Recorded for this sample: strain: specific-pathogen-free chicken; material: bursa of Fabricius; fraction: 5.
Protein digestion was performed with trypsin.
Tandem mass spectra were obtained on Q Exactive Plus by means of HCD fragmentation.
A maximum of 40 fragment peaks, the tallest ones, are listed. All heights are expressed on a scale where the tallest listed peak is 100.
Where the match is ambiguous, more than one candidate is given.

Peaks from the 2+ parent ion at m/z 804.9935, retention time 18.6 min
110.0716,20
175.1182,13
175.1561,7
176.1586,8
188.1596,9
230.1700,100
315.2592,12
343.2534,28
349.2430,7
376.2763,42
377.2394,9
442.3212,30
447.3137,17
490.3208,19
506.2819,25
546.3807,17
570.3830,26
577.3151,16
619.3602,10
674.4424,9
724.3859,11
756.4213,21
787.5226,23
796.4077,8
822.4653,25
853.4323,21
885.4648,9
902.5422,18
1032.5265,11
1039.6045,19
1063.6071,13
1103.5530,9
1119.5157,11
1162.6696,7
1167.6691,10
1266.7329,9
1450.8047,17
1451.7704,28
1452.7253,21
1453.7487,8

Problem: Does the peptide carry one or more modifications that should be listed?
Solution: Reportable modification: yes; a TMT 6/10/11-plex tag on the N-terminus and a TMT 6/10/11-plex tag on K10.

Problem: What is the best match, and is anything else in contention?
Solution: (+229.16)-LVQHDLQVAK(+229.16) [99%]

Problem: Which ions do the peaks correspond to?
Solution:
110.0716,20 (H immonium)
175.1182,13 (?)
175.1561,7 (?)
176.1586,8 (?)
188.1596,9 (?)
230.1700,100 (whole tag)
315.2592,12 (a1)
343.2534,28 (b1)
349.2430,7 (?)
376.2763,42 (y1)
377.2394,9 (?)
442.3212,30 (b2)
447.3137,17 (y2)
490.3208,19 (?)
506.2819,25 (?)
546.3807,17 (y3)
570.3830,26 (b3)
577.3151,16 (?)
619.3602,10 (?)
674.4424,9 (y4)
724.3859,11 (?)
756.4213,21 (?)
787.5226,23 (y5)
796.4077,8 (?)
822.4653,25 (b5)
853.4323,21 (?)
885.4648,9 (?)
902.5422,18 (y6)
1032.5265,11 (?)
1039.6045,19 (y7)
1063.6071,13 (b7)
1103.5530,9 (?)
1119.5157,11 (?)
1162.6696,7 (b8)
1167.6691,10 (y8)
1266.7329,9 (y9)
1450.8047,17 (?)
1451.7704,28 (?)
1452.7253,21 (?)
1453.7487,8 (?)

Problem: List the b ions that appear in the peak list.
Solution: b1, b2, b3, b5, b7 and b8.

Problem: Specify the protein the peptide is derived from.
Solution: Coiled-coil domain-containing protein 50 (CCDC50, Q5ZM86), residues 51 to 60.

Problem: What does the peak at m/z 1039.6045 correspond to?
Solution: m/z 1039.6045: y7, the last 7 residues (HDLQVAK), charge 1+.